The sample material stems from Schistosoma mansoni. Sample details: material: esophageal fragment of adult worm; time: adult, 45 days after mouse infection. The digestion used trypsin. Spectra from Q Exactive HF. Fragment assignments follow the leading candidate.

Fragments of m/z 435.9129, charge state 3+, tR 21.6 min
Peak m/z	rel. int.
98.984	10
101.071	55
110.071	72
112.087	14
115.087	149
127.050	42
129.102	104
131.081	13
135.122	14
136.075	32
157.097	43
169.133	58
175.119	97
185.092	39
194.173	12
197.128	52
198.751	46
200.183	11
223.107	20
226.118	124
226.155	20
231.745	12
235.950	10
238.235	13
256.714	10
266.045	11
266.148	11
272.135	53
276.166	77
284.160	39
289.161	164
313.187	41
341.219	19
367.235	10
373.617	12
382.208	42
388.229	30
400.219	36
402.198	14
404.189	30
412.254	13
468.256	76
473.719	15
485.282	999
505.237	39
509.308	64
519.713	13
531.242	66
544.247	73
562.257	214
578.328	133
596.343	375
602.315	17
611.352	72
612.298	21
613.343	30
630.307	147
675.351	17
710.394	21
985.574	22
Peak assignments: 485.282 [y(4)] | 596.343 [b(6)] | 289.161 [y(2)] | 578.328 [b(6)-H2O] | 226.118 [int(PQ)] | 175.119 [y(1)] | 468.256 [y(4)-NH3] | 509.308 [b(5)] | 169.133 [int(PV-CO)] | 101.071 [imm Q] | 272.135 [y(2)-NH3] | 197.128 [int(PV)] | 157.097 [b(3)++] | 313.187 [b(3)] | 185.092 [b(2)] | 284.160 [int(PVS)] | 613.343 [y(5)] | 388.229 [y(3)] | 710.394 [y(6)] | 226.155 [int(PK)] | 112.087 [imm R-NH3] | 412.254 [int(KPVS)] | 266.148 [int(PVS-H2O)]
Proposed peptide: SPKPVSPQPVNR
Estimated probability: 0.99
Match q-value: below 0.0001; Source protein: Putative pdz and lim domain protein (G4VPH8); Protein positions: 112-123; Species: Schistosoma mansoni; Precursor neutral mass: 1304.717 Da